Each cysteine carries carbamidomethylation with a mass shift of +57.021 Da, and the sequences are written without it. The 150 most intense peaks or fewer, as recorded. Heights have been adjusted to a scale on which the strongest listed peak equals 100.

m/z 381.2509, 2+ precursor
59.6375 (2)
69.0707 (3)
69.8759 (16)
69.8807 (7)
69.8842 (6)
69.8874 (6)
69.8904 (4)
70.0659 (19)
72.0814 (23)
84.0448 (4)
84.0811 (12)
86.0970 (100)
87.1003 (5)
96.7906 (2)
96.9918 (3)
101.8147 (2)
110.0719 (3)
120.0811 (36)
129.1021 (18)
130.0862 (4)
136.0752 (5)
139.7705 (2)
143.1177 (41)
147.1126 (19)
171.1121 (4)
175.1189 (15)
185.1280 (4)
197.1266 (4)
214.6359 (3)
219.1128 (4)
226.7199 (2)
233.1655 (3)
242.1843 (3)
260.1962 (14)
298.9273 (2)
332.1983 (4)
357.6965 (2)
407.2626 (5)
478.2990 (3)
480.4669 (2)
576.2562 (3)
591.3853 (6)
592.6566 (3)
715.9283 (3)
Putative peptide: GLLAFLK (99%)
Modifications: none
Calculated mass: 760.4847 Da
Precursor error: +3.3 ppm
Organism: Homo sapiens
Neutral mass: 760.487 Da
Peaks accounted for: [(84.0811, "imm K-NH3"), (86.0970, "imm L/I"), (87.1003, "imm L/I isotope"), (120.0811, "imm F"), (129.1021, "y1-H2O"), (130.0862, "y1-NH3"), (143.1177, "a2"), (147.1126, "y1"), (171.1121, "b2"), (185.1280, "internal LA"), (219.1128, "internal AF"), (242.1843, "y2-H2O"), (260.1962, "y2"), (332.1983, "internal LAF"), (407.2626, "y3"), (478.2990, "y4"), (591.3853, "y5")]

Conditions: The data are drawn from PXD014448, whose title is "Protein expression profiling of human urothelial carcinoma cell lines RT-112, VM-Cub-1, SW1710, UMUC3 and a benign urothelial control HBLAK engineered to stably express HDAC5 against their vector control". Material from Homo sapiens was analysed. Recorded for this sample: strain: RT-112; material: cultured cells; genotype: empty vector control; health: urothelial carcinoma; medium: DMEM GlutaMAX with 10% fetal calf serum. Protein digestion was performed with trypsin. The spectra come from Q Exactive, and fragmentation was by HCD.